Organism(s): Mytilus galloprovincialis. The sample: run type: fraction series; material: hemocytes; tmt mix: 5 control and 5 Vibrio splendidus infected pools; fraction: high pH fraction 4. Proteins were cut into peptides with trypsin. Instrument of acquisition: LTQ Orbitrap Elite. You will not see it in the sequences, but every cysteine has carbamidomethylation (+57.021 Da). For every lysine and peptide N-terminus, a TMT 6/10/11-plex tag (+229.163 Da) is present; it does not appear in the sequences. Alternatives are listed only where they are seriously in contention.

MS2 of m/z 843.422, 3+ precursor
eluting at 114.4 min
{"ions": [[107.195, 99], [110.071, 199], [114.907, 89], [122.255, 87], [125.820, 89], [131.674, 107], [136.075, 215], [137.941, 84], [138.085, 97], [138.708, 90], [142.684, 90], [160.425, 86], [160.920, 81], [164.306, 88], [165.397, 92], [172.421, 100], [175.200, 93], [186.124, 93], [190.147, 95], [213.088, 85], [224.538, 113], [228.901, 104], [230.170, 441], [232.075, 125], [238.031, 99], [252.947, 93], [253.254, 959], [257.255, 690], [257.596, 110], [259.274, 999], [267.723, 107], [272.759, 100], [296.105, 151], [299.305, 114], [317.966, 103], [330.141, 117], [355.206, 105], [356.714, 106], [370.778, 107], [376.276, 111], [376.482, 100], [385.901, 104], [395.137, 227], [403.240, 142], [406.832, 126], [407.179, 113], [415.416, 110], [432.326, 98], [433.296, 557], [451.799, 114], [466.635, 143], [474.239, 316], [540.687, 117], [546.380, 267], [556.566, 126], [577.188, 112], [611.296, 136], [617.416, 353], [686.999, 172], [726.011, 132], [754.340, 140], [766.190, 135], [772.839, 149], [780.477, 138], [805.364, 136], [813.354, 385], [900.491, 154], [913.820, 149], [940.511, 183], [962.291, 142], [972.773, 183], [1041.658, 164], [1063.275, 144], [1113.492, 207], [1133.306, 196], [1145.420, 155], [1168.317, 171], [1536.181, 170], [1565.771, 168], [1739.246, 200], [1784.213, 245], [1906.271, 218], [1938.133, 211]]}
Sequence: EDHSDVSNQLYACYAIGK (almost certain, 99%)
Intensity explained: 27%
Precursor neutral mass: 2527.244 Da
Residues whose order the peaks leave open: E1-D2, S4-D5, V6-N8, Q9-A12
Identified fragments: 376.276: y1 | 433.296: y2 | 546.380: y3 | 617.416: y4 | 780.477: y5 | 940.511: y6 | 474.239: b2 | 611.296: b3 | 813.354: b5 | 407.179: b5++ | 1113.492: b8 | 330.141: int. SNQ | 395.137: int. YAC | 110.071: H immonium | 136.075: Y immonium | 230.170: intact tag